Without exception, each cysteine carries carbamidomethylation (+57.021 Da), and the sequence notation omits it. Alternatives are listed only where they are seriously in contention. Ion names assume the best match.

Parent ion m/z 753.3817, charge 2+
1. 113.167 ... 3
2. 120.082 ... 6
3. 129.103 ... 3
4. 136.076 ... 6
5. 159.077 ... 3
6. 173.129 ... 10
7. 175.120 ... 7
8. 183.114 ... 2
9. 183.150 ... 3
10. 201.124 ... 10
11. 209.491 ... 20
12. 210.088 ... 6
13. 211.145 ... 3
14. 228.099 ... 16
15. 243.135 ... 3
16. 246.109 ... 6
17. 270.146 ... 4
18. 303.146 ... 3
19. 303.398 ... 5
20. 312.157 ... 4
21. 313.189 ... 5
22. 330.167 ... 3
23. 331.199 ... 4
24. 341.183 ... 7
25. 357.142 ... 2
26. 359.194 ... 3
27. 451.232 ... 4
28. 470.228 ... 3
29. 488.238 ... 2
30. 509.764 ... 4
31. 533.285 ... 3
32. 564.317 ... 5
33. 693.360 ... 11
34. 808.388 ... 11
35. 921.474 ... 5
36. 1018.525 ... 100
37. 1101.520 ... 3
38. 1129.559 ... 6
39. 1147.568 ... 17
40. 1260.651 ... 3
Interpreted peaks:
- y1 +R, 175.120
- y3 +FE, 451.232
- y4 +L, 564.317
- y5 +E, 693.360
- y6 +D, 808.388
- y7 +L, 921.474
- y8 +P, 1018.525
- y8^2, 509.764
- y9 +E, 1147.568
- y10 +L, 1260.651
- b2 +AS, 159.077
- b3 +S, 246.109
- b4 +L, 359.194
- b5 +E, 488.238
- y9-18, 1129.559
- b3-18, 228.099
- b4-18, 341.183
- b5-18, 470.228
- a4, 331.199
- internal SL-28, 173.129
- internal SL-18, 183.114
- internal PL-28, 183.150
- internal SL, 201.124
- internal PL, 211.145
- internal LE, 243.135
- internal SLE-18, 312.157
- internal SLE, 330.167
- immonium F, 120.082
Shortlist:
- ASSLEPLDELFER - almost certain
Calculated mass: 1504.7409 Da | Precursor mass error: +5.2 ppm | Matched intensity: 80% | Bond coverage: 10 of 12 | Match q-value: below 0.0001

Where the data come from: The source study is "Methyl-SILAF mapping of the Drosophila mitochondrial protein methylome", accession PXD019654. The analysed material came from Drosophila melanogaster. Cleavage enzyme: trypsin. MS2 fragmentation method: HCD.